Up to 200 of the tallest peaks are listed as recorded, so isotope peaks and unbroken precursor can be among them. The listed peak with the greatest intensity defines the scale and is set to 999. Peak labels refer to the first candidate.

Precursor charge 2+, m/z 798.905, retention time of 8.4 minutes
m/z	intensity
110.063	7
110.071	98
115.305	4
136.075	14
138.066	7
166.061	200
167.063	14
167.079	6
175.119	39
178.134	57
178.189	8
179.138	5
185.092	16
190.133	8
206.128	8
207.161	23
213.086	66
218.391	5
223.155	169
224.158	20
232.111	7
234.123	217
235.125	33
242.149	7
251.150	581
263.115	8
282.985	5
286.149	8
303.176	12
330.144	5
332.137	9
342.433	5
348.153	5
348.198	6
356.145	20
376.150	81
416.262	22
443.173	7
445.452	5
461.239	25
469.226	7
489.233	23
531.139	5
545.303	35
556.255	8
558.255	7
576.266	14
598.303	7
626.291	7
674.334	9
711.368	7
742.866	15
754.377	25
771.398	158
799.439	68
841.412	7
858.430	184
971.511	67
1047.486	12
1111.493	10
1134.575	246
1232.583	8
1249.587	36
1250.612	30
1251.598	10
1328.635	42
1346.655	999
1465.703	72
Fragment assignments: 175.119: y1 +R | 303.176: y2 +Q | 416.262: y3 +I | 545.303: y4 +E | 771.398: y6 +PE | 858.430: y7 +S | 971.511: y8 +L | 1134.575: y9 +Y | 1346.655: y11 +PD | 251.150: b2 +LH | 626.291: b5 +PDY | 286.149: y2-NH3 | 754.377: y6-NH3 | 1232.583: y10-NH3 | 1328.635: y11-H2O | 1465.703: y12-H2O | 223.155: a2 | 185.092: int. SP | 213.086: int. PD | 242.149: int. IQ | 356.145: int. PEE | 376.150: int. PDY | 443.173: int. SPEE | 461.239: int. YLSP | 469.226: int. PEEI | 489.233: int. PDYL | 576.266: int. PDYLS | 110.071: H immonium | 136.075: Y immonium | 224.158: a2 isotope
Top candidate: LHPDYLSPEEIQR - 0.99
PTMs: none; Molecular formula: C71H109N19O23; Matched intensity: 78%; Bonds covered: 9 of 12; Measured neutral mass: 1595.795 Da

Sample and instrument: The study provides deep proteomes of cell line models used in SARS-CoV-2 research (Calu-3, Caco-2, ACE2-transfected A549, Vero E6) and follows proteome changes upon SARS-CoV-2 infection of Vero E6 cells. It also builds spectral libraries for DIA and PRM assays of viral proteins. The sample was digested using trypsin. Which instrument? Orbitrap Fusion Lumos.